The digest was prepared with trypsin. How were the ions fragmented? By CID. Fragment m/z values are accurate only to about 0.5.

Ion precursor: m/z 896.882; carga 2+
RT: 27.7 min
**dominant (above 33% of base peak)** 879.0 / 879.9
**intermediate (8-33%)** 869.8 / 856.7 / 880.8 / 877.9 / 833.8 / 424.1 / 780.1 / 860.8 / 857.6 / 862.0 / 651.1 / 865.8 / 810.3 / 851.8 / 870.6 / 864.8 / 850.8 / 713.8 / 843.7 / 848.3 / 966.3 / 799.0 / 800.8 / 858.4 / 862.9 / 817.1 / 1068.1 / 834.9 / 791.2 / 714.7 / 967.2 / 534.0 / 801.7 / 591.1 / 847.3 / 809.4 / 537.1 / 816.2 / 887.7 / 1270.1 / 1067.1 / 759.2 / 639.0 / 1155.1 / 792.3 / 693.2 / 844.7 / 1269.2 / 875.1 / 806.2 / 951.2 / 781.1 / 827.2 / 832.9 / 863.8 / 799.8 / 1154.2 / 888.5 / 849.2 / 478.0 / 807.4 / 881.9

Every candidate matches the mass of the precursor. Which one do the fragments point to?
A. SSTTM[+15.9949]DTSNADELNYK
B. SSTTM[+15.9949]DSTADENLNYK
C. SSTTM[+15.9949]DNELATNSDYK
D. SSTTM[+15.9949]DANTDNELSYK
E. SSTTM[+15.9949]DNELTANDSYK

Final answer: B, SSTTM[+15.9949]DSTADENLNYK. Matching b and y ions: 10 for A, 13 for B, 6 for C, 5 for D and 6 for E.

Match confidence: 99%
Fragment assignments: 424.1 -> y3; 537.1 -> y4; 639.0 -> b6; 651.1 -> y5; 759.2 -> y13++; 780.1 -> y6; 781.1 -> y6 iso1; 827.2 -> b8; 887.7 -> p-H2O++; 966.3 -> y8; 1067.1 -> y9; 1269.2 -> y11